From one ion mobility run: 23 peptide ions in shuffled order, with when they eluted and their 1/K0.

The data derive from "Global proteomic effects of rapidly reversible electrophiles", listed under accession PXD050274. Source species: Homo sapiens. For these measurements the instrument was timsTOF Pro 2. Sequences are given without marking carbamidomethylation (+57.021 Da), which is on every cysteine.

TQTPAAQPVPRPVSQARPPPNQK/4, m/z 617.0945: 20.2 min, 1/K0 0.957
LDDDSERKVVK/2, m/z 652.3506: 15.1 min, 1/K0 0.937
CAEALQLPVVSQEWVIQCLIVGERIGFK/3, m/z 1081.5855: 54.8 min, 1/K0 1.180
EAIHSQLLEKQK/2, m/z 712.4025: 19.3 min, 1/K0 1.026
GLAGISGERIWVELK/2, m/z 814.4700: 38.0 min, 1/K0 1.133
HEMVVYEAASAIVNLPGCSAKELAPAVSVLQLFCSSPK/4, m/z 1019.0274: 53.9 min, 1/K0 1.263
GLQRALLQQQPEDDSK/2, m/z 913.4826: 24.4 min, 1/K0 1.110
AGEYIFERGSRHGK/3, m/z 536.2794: 18.6 min, 1/K0 0.786
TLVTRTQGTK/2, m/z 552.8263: 13.9 min, 1/K0 0.875
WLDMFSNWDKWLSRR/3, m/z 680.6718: 47.5 min, 1/K0 0.898
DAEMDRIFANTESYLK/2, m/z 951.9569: 40.5 min, 1/K0 1.166
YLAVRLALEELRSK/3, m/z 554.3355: 36.0 min, 1/K0 0.831
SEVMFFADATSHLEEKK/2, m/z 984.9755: 34.3 min, 1/K0 1.239
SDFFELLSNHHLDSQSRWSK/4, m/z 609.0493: 36.5 min, 1/K0 0.890
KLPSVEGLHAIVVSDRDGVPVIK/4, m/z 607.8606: 35.3 min, 1/K0 0.921
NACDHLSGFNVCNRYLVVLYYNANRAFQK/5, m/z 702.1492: 42.5 min, 1/K0 0.967
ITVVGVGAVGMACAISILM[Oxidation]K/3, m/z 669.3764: 51.7 min, 1/K0 0.950
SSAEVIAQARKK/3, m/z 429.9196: 15.4 min, 1/K0 0.725
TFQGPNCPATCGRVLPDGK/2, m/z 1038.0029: 25.6 min, 1/K0 1.163
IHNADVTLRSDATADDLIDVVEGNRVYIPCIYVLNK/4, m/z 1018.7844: 45.7 min, 1/K0 1.124
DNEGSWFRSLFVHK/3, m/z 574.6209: 40.0 min, 1/K0 0.818
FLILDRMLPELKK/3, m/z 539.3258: 40.0 min, 1/K0 0.812
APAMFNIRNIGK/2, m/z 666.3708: 35.5 min, 1/K0 0.992